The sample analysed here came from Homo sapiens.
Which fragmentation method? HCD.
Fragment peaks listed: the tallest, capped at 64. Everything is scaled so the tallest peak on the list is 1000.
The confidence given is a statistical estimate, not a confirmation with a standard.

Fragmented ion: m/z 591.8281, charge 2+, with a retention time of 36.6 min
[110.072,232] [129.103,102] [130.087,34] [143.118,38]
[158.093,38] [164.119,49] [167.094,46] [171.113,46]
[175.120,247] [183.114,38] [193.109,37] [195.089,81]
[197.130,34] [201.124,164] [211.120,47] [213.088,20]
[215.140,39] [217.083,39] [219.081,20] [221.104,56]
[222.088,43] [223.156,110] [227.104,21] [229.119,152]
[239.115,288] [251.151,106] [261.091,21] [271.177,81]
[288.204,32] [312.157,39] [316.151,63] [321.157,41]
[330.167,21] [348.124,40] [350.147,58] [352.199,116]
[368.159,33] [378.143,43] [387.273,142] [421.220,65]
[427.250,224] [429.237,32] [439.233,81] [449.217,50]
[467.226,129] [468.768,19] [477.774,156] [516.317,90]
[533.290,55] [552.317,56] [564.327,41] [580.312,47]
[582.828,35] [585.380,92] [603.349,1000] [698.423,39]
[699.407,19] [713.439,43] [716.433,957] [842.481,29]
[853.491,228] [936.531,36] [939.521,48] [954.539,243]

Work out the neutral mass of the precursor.
1181.642 Da, calculated as (m/z − 1.00728) × 2.

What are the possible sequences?
VQ[+0.9840]THISEVIR
Est. probability: 99%
Other candidates: none in contention

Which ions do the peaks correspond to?
imm H 110.072; y1-NH3+ 158.093; y1+ 175.120; a2+ 201.124; internal TH-CO 211.120; internal SE 217.083; internal TH-H2O 221.104; internal HI-CO 223.156; b2+ 229.119; internal TH 239.115; internal HI 251.151; y2-NH3+ 271.177; y2+ 288.204; b3-H2O+ 312.157; internal SEV 316.151; b3+ 330.167; internal Q[+0.9840]TH-H2O 350.147; internal THI 352.199; internal Q[+0.9840]TH 368.159; y3+ 387.273; y7++ 427.250; internal ISEV 429.237; a4+ 439.233; b4-H2O+ 449.217; b4+ 467.226; y8-H2O++ 468.768; y8++ 477.774; y4+ 516.317; y9-H2O++ 533.290; a5+ 552.317; b5+ 580.312; parent-H2O++ 582.828; y5+ 603.349; y6-H2O+ 698.423; y6-NH3+ 699.407; y6+ 716.433; y7+ 853.491; y8-H2O+ 936.531; y8+ 954.539

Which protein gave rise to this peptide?
Serine/threonine-protein phosphatase 6 regulatory subunit 2 (PPP6R2, O75170), residues 496 to 505.

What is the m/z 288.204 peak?
The ion at m/z 288.204 is y2+, corresponding to the last 2 residues (IR), charge 1+.

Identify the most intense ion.
That's y5+ at m/z 603.349, in other words the last 5 residues (SEVIR), charge 1+.

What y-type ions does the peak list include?
y1, y2, y3, y4, y5, y6, y7 and y8.